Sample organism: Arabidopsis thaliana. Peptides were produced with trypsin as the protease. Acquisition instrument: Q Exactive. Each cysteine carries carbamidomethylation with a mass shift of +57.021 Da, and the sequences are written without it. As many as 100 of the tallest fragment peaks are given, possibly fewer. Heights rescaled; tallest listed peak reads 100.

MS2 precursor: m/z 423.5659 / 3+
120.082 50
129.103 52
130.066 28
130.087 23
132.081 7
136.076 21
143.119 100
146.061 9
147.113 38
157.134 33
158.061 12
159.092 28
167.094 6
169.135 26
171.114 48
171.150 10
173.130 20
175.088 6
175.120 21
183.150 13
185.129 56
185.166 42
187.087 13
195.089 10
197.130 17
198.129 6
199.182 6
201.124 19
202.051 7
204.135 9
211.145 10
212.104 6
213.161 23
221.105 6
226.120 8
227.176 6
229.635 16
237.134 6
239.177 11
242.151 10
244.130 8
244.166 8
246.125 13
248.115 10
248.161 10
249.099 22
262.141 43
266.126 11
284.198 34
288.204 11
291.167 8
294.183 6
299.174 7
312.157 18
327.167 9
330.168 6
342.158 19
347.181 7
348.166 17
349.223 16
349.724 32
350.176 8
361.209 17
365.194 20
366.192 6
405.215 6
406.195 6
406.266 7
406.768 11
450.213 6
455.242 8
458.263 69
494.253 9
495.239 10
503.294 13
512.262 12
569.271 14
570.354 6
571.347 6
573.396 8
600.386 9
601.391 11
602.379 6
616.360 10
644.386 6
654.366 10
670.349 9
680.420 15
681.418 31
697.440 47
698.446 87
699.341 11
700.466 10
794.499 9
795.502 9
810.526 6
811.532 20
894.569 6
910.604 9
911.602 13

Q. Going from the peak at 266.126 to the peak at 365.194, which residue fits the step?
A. Subtraction gives 99.068, which matches the residue mass of valine (V) (99.068).

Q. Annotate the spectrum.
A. y4 (458.26), y1-H2O (129.10), immonium F (120.08), y2 (262.14), y1 (147.11), immonium W (159.09), y1-NH3 (130.09), b2-NH3 (249.10), b3 (365.19), PVD internal (312.16), y3 (361.21), b3-NH3 (348.17), y4++ (229.64), b4 (512.26), b2 (266.13), b2-H2O (248.12), b4-NH3 (495.24), b4-H2O (494.25), y2-H2O (244.13), b3-H2O (347.18), y5 (571.35)

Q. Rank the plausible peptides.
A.
- QHVFWIPVDK (99%)

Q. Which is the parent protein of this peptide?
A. Phosphorylase superfamily protein (At4g28940, F4JM51), residues 209 to 218; the same sequence is also encoded elsewhere (other genes: 1).

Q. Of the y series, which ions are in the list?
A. y1, y2, y3, y4 and y5.

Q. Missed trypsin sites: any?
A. None were missed.